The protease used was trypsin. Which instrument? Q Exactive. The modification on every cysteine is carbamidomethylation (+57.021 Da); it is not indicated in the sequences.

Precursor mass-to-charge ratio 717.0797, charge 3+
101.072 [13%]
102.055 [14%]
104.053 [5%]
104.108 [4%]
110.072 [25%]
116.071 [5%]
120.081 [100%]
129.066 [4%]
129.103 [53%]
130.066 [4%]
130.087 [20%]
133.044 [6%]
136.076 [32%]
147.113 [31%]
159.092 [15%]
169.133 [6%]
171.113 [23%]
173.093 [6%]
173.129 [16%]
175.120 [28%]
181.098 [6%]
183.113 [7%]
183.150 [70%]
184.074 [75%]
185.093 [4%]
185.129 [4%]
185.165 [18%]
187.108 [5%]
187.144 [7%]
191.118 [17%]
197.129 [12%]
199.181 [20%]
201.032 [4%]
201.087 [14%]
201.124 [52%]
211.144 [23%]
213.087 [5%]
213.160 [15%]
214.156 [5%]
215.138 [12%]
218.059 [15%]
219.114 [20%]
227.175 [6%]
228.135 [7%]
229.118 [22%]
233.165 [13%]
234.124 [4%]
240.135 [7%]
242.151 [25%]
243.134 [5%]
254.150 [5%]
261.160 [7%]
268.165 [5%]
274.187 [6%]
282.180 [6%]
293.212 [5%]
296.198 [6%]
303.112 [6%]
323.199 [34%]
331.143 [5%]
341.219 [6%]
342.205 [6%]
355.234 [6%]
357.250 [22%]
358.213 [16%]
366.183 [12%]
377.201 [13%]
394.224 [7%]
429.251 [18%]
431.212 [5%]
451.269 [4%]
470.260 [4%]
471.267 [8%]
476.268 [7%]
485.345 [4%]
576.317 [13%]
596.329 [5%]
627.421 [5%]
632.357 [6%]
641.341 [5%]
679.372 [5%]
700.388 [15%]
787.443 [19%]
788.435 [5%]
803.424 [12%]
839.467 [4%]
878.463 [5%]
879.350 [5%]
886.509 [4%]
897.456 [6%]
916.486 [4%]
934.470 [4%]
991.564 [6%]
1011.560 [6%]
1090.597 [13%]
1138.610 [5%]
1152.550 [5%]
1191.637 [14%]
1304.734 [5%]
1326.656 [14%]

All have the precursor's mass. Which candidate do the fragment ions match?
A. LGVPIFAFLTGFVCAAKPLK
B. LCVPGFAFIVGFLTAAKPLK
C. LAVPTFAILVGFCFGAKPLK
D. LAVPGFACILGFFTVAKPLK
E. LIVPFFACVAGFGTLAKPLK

The answer is LGVPIFAFLTGFVCAAKPLK, option A. Tally of matched b and y ions: 12 for A, 4 for B, 4 for C, 4 for D and 4 for E.

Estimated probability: 0.99
Marked peaks:
ion	m/z
imm F	120.081
y1-H2O	129.103
y1	147.113
b2	171.113
y3	357.250
y1-NH3	130.087
y7	787.443
PIFA internal	429.251
PIF internal	358.213
y11	1191.637
PIFAF internal	576.317
y10	1090.597
y7(2+)	394.224
CAA internal	303.112
imm C(cam)	133.044
VCA internal	331.143
y6	627.421
y11(2+)	596.329
GVP internal	254.150
y12	1304.734
y8	886.509
y4	485.345